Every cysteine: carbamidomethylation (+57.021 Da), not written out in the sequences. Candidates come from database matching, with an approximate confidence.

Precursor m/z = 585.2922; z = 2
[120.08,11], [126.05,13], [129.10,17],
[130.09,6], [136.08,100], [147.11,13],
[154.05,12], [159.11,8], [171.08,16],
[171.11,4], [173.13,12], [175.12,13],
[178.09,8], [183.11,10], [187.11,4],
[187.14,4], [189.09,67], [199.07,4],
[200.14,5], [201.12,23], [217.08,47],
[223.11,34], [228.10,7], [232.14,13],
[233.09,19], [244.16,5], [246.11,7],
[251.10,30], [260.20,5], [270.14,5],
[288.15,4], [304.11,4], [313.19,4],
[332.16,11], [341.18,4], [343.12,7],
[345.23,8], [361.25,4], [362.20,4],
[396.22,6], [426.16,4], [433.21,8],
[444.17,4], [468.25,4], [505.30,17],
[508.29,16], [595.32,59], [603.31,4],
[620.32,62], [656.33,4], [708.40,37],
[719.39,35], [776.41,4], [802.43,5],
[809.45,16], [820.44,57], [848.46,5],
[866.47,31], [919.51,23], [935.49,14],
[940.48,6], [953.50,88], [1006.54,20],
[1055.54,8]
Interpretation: SESGTLSYIGR
Probability: 99%
Modifications: none
Elemental formula: C49H80N14O19
Cleavages seen: 9 of 10
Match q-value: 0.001
Measured neutral mass: 1168.570 Da
Ion assignments:
y1 175.12
y2 232.14
y3 345.23
y4 508.29
y5 595.32
y6 708.40
y7 809.45
y8 866.47
y9 953.50
b2 217.08
b3 304.11
y7-18^2 396.22
y8-18 848.46
y9-18 935.49
y9-18^2 468.25
b2-18 199.07
b4-18 343.12
b5-18 444.17
a2 189.09
internal IG 171.11
internal LS-28 173.13
internal LS-18 183.11
internal LS 201.12
internal SY-28 223.11
internal SGT-18 228.10
internal SY-18 233.09
internal SGT 246.11
internal SY 251.10
Imm-Y 136.08

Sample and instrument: The digestion used trypsin. Recorded with HCD fragmentation (instrument: Q Exactive HF).